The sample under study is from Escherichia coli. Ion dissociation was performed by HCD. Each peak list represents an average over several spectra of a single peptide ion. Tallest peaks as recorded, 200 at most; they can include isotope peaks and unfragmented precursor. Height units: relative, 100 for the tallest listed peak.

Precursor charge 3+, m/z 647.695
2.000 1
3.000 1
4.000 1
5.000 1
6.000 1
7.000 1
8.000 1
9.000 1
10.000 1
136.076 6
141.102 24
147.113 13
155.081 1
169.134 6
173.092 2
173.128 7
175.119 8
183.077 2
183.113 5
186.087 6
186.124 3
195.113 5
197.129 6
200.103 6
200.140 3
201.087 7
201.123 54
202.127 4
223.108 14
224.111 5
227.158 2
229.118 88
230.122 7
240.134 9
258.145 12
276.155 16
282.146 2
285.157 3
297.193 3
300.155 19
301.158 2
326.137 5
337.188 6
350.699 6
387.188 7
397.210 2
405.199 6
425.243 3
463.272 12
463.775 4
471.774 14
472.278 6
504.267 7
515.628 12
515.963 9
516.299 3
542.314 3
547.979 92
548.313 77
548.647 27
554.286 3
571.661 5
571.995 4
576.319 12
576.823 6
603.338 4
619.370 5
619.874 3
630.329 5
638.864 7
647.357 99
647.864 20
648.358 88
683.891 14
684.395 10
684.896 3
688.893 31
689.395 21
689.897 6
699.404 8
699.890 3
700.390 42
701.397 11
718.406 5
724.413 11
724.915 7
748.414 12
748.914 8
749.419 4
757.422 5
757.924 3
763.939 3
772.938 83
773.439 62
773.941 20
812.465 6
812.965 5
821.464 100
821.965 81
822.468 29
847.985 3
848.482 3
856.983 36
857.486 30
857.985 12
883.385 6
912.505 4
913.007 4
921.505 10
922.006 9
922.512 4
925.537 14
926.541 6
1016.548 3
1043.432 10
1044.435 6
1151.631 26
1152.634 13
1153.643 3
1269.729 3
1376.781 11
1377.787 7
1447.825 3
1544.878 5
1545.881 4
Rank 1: VEAPPAPKPEPKPVVEEK [very high]
Mods: none
Chemical formula: C89H145N21O27
Calculated monoisotopic mass: 1940.0619 Da
Explained intensity: 72%
Backbone bonds with an ion: 14 of 17
Protein's organism: Escherichia coli
Residues whose order the peaks leave open: P7-K8, P9-E10, P11-K12
Assignments: 147.113 is y1, 169.134 is internal-PV-28, 173.092 is internal-EA-28, 183.077 is internal-EA-18, 195.113 is internal-PP, 197.129 is internal-PV, 201.087 is internal-EA, 201.123 is a2, 202.127 is a2+i, 229.118 is b2, 230.122 is b2+i, 258.145 is y2-18, 276.155 is y2, 282.146 is b3-18, 297.193 is internal-APK, 300.155 is b3, 301.158 is b3+i, 337.188 is internal-APPA, 350.699 is y6(2+), 387.188 is y3-18, 397.210 is b4, 405.199 is y3, 425.243 is internal-PVVE, 463.272 is y8(2+), 463.775 is y8(2+)+i, 504.267 is y4, 547.979 is y15(3+), 548.313 is y15(3+)+i, 548.647 is y15(3+)+2i, 554.286 is internal-PVVEE, 571.661 is y16(3+), 571.995 is y16(3+)+i, 576.319 is y10(2+), 576.823 is y10(2+)+i, 603.338 is y5, 688.893 is y12(2+), 689.395 is y12(2+)+i, 689.897 is y12(2+)+2i, 700.390 is y6, 701.397 is y6+i, 724.413 is y13(2+), 724.915 is y13(2+)+i, 763.939 is y14-18(2+), 772.938 is y14(2+), 773.439 is y14(2+)+i, 773.941 is y14(2+)+2i, 812.465 is y15-18(2+), 812.965 is y15-18(2+)+i, 821.464 is y15(2+), 821.965 is y15(2+)+i, 822.468 is y15(2+)+2i, 847.985 is y16-18(2+), 848.482 is y16-18(2+)+i, 856.983 is y16(2+), 857.486 is y16(2+)+i, 857.985 is y16(2+)+2i, 912.505 is y17-18(2+), 913.007 is y17-18(2+)+i, 921.505 is y17(2+), 922.006 is y17(2+)+i, 922.512 is y17(2+)+2i, 925.537 is y8, 926.541 is y8+i, 1016.548 is b10, 1151.631 is y10, 1152.634 is y10+i, 1153.643 is y10+2i, 1376.781 is y12, 1377.787 is y12+i, 1447.825 is y13, 1544.878 is y14, 1545.881 is y14+i